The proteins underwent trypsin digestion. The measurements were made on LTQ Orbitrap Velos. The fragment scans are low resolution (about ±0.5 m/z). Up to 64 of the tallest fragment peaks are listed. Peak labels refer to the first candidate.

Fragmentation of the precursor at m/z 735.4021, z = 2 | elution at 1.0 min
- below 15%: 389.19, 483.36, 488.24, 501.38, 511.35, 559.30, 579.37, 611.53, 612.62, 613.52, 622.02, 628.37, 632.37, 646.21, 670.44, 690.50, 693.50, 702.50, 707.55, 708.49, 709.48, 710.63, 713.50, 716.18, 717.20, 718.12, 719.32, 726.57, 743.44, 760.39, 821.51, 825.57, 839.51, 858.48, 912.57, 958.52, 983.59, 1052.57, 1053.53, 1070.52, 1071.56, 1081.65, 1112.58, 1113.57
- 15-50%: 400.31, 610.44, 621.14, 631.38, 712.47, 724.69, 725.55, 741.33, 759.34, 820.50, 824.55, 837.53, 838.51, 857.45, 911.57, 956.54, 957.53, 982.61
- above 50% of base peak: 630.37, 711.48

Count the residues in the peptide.
Length: 14 residues.

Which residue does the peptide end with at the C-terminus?
K, that is, lysine.

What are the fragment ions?
389.19 = b3, 400.31 = y4, 488.24 = b4, 501.38 = y5, 559.30 = b5, 628.37 = b6-18, 646.21 = b6, 693.50 = y7-18, 711.48 = y7, 712.47 = y7 isotope, 741.33 = b7-18, 759.34 = b7, 760.39 = b7 isotope, 824.55 = y8, 825.57 = y8 isotope, 911.57 = y9, 912.57 = y9 isotope, 982.61 = y10, 983.59 = y10 isotope, 1052.57 = b10-18, 1053.53 = b10-18 isotope, 1070.52 = b10, 1071.56 = b10 isotope, 1081.65 = y11

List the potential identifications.
1. VEC[+57.0215]VASLPLTPVGK, probability 99%

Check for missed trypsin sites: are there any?
Missed cleavages: none.

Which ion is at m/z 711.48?
The m/z 711.48 peak is y7, meaning the last 7 residues (PLTPVGK), charge 1+.

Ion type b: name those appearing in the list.
b3, b4, b5, b6, b7 and b10.

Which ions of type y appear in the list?
y4, y5, y7, y8, y9, y10 and y11.